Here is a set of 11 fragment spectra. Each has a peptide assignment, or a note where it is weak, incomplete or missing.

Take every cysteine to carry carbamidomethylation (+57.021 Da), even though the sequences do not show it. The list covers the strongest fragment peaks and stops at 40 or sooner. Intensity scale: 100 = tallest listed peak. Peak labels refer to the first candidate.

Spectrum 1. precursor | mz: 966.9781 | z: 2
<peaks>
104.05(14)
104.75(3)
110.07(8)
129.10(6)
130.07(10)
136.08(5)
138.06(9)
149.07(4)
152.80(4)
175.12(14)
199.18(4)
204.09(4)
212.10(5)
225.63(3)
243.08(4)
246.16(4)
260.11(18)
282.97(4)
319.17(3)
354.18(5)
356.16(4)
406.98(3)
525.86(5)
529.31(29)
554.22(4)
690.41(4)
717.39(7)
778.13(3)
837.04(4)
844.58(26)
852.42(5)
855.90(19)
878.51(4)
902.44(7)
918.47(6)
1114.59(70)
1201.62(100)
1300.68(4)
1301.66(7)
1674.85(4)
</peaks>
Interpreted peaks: y12 = 1201.62; y11 = 1114.59; y5 = 529.31; b2 = 260.11; y1 = 175.12; M immonium = 104.05; y7 = 717.39; y9 = 918.47; y13 = 1300.68; b2-17 = 243.08
Rank 1: MQTGNTVSPVNSSTPSAVR, high
Modifications: none
Molecular formula: C78H133N25O30S
Explained intensity: 60%
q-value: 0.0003
Residues whose order the peaks leave open: M1-Q2, T3-T6, P9-V10, N11-S12, S13-T14, P15-V18

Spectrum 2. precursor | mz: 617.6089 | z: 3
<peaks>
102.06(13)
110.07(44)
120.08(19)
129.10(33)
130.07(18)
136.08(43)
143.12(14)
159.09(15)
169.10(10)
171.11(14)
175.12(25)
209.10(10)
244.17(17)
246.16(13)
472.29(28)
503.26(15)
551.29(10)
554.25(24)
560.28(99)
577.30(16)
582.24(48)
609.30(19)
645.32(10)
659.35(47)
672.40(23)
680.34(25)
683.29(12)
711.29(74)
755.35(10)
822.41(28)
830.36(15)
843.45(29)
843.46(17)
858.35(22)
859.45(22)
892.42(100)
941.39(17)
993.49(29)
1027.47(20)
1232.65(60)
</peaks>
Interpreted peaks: y7 = 892.42; b6 = 711.29; b5 = 582.24; H immonium = 110.07; Y immonium = 136.08; y1 = 175.12; y5 = 680.34; a5 = 554.25; b7 = 858.35; F immonium = 120.08; b8-18 = 941.39; a7 = 830.36; E immonium = 102.06; a6 = 683.29; y4 = 551.29
Rank 1: HGYSHEFTPDEVNYR, very high
Modifications: none
Molecular formula: C82H111N23O27
Explained intensity: 44%
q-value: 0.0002
Residues whose order the peaks leave open: H1-H5, P9-D10, V12-Y14

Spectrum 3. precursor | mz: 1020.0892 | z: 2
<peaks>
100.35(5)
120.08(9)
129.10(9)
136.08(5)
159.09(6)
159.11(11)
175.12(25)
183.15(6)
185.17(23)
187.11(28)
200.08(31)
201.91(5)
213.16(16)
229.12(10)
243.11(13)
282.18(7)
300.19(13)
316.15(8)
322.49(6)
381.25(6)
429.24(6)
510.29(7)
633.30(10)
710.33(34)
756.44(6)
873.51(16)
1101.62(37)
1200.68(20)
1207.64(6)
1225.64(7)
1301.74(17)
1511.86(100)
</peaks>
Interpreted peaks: y14 = 1511.86; y10 = 1101.62; int(VS) = 187.11; y1 = 175.12; a2 = 185.17; y11 = 1200.68; y12 = 1301.74; y8 = 873.51; b2 = 213.16; b3 = 300.19; int(VS-28) = 159.11; int(VE) = 229.12; int(SVE) = 316.15; b3-18 = 282.18; b5-18 = 510.29; y14^2+ = 756.44; b4-18 = 381.25; int(TVLD) = 429.24
Rank 1: LVSVEPLTVLDTNSALLVR, high
Modifications: none
Molecular formula: C91H159N23O29
Explained intensity: 70%
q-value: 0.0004
Residues whose order the peaks leave open: L1-V2, V4-E5, P6-L7, L10-D11, T12-V18

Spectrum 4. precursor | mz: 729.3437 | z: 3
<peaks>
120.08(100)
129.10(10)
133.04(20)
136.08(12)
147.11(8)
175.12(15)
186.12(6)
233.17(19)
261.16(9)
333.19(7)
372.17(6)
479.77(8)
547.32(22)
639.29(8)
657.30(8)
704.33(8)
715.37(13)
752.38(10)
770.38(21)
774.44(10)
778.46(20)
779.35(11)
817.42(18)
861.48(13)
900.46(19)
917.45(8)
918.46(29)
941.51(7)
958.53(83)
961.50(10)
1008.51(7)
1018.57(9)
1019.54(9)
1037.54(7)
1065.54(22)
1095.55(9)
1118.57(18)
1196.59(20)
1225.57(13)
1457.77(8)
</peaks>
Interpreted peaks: F immonium = 120.08; b7 = 770.38; y1 = 175.12; y7-64 = 715.37; Y immonium = 136.08; b7-18 = 752.38; b8 = 917.45; b12^2+ = 704.33; b6-18 = 639.29; b6 = 657.30; y3 = 333.19; b3 = 372.17
Rank 1: HYAPSTIFFDEVDALM[Oxidation]SAR, high
Modifications: oxidation on M16
Molecular formula: C98H144N24O31S
Explained intensity: 33%
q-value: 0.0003
Residues whose order the peaks leave open: H1-A3, P4-T6, F9-V12, D13-M16, S17-A18

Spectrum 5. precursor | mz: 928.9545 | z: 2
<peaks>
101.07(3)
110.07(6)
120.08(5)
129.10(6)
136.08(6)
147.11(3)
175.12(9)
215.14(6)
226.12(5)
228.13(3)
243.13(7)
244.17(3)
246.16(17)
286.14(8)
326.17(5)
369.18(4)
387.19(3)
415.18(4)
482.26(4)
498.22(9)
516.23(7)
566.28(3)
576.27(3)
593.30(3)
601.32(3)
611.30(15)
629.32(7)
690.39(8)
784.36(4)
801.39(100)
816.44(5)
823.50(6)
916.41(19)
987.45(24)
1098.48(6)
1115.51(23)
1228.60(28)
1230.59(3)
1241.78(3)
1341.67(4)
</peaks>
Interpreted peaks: y7 = 801.39; y11 = 1228.60; y9 = 987.45; y10 = 1115.51; y8 = 916.41; y2 = 246.16; b6-18 = 611.30; y1 = 175.12; b5-18 = 498.22; b3 = 286.14; int(LE) = 243.13; b5 = 516.23; b6 = 629.32; int(TI) = 215.14; y10-17 = 1098.48; int(PQ) = 226.12; y12 = 1341.67; b4 = 415.18; y7-17 = 784.36; a6 = 601.32; Q immonium = 101.07; y5 = 576.27; a4 = 387.19
Rank 1: GDLETILQADPQNTDAR, very high
Modifications: none
Molecular formula: C76H125N23O31
Explained intensity: 81%
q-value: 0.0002
Residues whose order the peaks leave open: G1-L3, P11-Q12, N13-D15

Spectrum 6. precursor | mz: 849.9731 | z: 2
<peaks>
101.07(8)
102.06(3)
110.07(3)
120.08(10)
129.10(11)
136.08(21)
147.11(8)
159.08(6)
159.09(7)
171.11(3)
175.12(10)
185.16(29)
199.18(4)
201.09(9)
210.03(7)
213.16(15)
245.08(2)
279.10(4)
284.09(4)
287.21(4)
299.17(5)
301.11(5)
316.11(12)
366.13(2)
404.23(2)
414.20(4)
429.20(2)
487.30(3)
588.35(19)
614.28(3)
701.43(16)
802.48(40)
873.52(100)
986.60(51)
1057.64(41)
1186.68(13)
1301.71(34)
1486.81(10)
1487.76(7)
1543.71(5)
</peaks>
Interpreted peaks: y8 = 873.52; y9 = 986.60; y10 = 1057.64; y7 = 802.48; y12 = 1301.71; a2 = 185.16; y5 = 588.35; y6 = 701.43; b2 = 213.16; y11 = 1186.68; int(DEA) = 316.11; y1 = 175.12; int(EA) = 201.09; Q immonium = 101.07; int(GQD) = 301.11; int(LGQ) = 299.17; int(LGQD) = 414.20; int(LG) = 171.11; y4 = 487.30; E immonium = 102.06; int(DE) = 245.08; int(DEAI) = 429.20
Rank 1: VLGQDEAIATITNVVR, very high
Modifications: none
Molecular formula: C73H127N21O25
Explained intensity: 78%
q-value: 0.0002
Residues whose order the peaks leave open: V1-L2, G3-Q4, N13-V15

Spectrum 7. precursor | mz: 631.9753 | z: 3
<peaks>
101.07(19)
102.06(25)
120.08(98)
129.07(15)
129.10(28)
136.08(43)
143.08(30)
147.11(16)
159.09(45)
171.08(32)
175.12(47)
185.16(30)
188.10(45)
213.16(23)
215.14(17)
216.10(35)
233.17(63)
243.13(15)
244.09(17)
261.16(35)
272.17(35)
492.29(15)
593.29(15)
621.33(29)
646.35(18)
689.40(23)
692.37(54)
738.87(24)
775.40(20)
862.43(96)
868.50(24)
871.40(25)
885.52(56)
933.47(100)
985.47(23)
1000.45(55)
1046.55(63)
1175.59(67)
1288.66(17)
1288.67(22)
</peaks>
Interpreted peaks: y8 = 933.47; F immonium = 120.08; y7 = 862.43; y10 = 1175.59; y9 = 1046.55; int(FI-28) = 233.17; y1 = 175.12; a2 = 188.10; int(FI) = 261.16; b2 = 216.10; E immonium = 102.06; y11 = 1288.67; y6 = 775.40; y5 = 646.35; int(IE-28) = 215.14; int(GDA) = 244.09; int(IE) = 243.13
Rank 1: NTGDAFIELASEEDVKR, very high
Modifications: none
Molecular formula: C80H128N22O31
Explained intensity: 54%
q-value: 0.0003
Residues whose order the peaks leave open: N1-T2, G3-F6, E13-K16

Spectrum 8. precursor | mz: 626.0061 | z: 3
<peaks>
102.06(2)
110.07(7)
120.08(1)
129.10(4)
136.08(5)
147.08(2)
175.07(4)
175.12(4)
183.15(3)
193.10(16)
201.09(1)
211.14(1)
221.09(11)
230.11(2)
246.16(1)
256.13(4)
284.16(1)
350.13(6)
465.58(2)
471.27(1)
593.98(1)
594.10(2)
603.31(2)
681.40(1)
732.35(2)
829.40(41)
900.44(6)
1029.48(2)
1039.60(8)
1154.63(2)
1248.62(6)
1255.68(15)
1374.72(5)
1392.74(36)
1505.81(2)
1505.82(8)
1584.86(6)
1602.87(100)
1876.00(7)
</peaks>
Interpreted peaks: y15 = 1602.87; y13 = 1392.74; y12 = 1255.68; y10 = 1039.60; y14 = 1505.82; precursor = 1876.00; H immonium = 110.07; y15-18 = 1584.86; y13-18 = 1374.72; y1 = 175.12; b3-18 = 256.13; b2 = 175.07; int(PL-28) = 183.15; a2 = 147.08; y11 = 1154.63; y2 = 246.16; y7 = 681.40; int(PL) = 211.14; y5 = 471.27; int(SVP) = 284.16
Rank 1: SSVPLHTDTTRPLPGAAR, very high
Modifications: none
Molecular formula: C80H134N26O26
Explained intensity: 65%
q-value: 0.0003
Residues whose order the peaks leave open: T9-R11, P12-L13, P14-A16

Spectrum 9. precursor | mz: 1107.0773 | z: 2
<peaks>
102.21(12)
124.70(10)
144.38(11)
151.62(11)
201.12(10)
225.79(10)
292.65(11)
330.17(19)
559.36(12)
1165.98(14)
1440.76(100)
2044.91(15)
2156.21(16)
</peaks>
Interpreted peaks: y13 = 1440.76; b3 = 330.17; y5 = 559.36; b2 = 201.12
Rank 1: SIEMLQAPVDNDELVGTLLR, low

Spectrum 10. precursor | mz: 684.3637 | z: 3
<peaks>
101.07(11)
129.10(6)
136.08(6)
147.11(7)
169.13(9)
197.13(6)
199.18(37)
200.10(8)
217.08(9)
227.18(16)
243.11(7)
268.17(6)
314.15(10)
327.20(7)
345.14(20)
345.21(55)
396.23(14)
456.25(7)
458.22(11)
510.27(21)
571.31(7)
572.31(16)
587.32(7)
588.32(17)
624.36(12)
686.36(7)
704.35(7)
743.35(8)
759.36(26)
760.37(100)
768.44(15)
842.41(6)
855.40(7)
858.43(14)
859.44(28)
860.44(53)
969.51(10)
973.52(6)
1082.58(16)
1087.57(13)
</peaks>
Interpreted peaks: y3 = 345.21; y16-18^2+ = 860.44; a2 = 199.18; y7 = 759.36; int(PVAQN) = 510.27; int(SEQ) = 345.14; b2 = 227.18; int(QPVA) = 396.23; y8 = 858.43; Q immonium = 101.07; int(ISEQ) = 458.22; y18^2+ = 969.51; int(AQN) = 314.15; y4-17 = 456.25; y3-18 = 327.20; y5 = 587.32; y1 = 147.11; b5 = 571.31; int(PVA) = 268.17; y1-18 = 129.10
Rank 1: LISEQPVAQNLVGDNQPTK, high
Modifications: none
Molecular formula: C88H147N25O31
Explained intensity: 53%
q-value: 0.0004
Residues whose order the peaks leave open: S3-Q5, P6-L11, G13-D14, N15-Q16, P17-T18

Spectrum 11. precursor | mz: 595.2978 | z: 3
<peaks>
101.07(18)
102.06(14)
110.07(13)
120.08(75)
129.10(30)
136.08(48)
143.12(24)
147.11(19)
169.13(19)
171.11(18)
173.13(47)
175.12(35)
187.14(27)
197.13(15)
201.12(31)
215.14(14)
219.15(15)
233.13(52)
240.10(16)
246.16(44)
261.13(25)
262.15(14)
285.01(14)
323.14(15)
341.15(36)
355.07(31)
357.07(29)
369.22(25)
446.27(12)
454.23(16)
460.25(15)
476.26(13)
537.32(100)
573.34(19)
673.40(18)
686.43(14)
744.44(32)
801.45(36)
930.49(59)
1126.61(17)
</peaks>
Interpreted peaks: y5 = 537.32; Y immonium = 136.08; b3 = 341.15; y1 = 175.12; y3 = 369.22; Q immonium = 101.07; b2 = 240.10; b4 = 454.23; b3-18 = 323.14
Rank 1: [Gln->pyro-Glu]-QQTLQLYM[Oxidation]NQPAPPR, high
Modifications: cyclisation to pyroglutamate on the N-terminus and oxidation on M8
Molecular formula: C78H122N22O24S
Explained intensity: 28%
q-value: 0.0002
Residues whose order the peaks leave open: Q1-Q2, Q5-Q10, P11-A12

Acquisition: Origin (species): Trypanosoma brucei. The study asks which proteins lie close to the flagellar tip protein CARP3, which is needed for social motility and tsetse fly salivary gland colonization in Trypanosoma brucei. The proteins were cleaved with trypsin. The measurements were made on Q Exactive. Processing: isotope clusters collapsed and converted to charge 1; other peaks left as measured.